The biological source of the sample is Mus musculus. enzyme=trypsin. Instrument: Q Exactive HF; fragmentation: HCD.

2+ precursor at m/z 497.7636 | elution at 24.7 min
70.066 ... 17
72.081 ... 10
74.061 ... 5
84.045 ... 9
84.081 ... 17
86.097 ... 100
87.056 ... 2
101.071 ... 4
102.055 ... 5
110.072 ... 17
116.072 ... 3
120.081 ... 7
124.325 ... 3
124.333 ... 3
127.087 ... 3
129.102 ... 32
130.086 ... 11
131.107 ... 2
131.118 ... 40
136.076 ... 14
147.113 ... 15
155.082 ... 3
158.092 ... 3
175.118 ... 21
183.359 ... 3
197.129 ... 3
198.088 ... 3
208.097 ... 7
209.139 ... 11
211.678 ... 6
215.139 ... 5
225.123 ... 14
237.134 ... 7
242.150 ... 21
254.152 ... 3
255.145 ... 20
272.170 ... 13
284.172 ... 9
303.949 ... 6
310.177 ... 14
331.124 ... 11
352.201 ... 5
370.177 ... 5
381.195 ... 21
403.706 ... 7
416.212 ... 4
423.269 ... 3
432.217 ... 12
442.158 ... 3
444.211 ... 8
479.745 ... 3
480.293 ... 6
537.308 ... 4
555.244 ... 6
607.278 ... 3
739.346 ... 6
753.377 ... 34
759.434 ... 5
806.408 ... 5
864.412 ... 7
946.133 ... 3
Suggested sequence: LQSENLYK (prob. 0.99)
PTMs: none | Theoretical neutral mass: 993.5131 Da | Explained intensity: 53% | Measured neutral mass: 993.513 Da | Order not fixed by the main ion series: L1-Q2, S3-E4
Peak assignments: 84.045 is imm. E-18, 84.081 is imm. K-17, 86.097 is imm. L/I, 87.056 is imm. N, 101.071 is imm. Q, 102.055 is imm. E, 129.102 is y1-18, 130.086 is y1-17, 136.076 is imm. Y, 147.113 is y1, 225.123 is b2-17, 242.150 is b2, 310.177 is y2, 331.124 is internal-SEN, 423.269 is y3, 432.217 is y7-18(2+), 444.211 is internal-SENL, 537.308 is y4, 555.244 is b5-17, 753.377 is y6, 864.412 is y7-17